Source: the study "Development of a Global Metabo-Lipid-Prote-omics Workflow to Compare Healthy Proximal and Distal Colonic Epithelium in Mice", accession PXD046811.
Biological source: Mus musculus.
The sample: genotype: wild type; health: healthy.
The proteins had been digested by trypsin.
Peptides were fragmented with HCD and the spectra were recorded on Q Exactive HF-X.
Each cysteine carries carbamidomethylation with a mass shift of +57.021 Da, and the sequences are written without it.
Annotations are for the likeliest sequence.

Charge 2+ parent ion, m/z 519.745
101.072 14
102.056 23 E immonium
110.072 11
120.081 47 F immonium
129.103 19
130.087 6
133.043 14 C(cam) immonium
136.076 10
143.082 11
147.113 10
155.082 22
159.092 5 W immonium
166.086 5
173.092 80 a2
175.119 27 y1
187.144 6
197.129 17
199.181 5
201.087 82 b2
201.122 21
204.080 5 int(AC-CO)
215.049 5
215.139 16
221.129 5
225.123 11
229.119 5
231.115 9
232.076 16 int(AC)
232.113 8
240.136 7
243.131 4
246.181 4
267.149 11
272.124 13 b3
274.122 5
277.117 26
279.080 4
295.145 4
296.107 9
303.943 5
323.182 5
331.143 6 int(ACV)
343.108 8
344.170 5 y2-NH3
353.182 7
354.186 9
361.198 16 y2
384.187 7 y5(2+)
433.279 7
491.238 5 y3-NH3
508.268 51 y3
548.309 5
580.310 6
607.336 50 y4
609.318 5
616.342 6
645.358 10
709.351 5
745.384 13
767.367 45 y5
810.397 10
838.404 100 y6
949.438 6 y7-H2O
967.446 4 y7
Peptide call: AEACVFWR
Posterior probability: 0.99
Alternative assignments: -
Mods: only the fixed ones
Formula: C47H67N13O12S
Monoisotopic mass: 1037.4753 Da
Cleavages seen: 7 of 7
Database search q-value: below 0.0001
Source protein: Mucin-2 (Muc2, Q80Z19)
Protein positions: 1103-1110
Taxon: Mus musculus
Observed mass: 1037.475 Da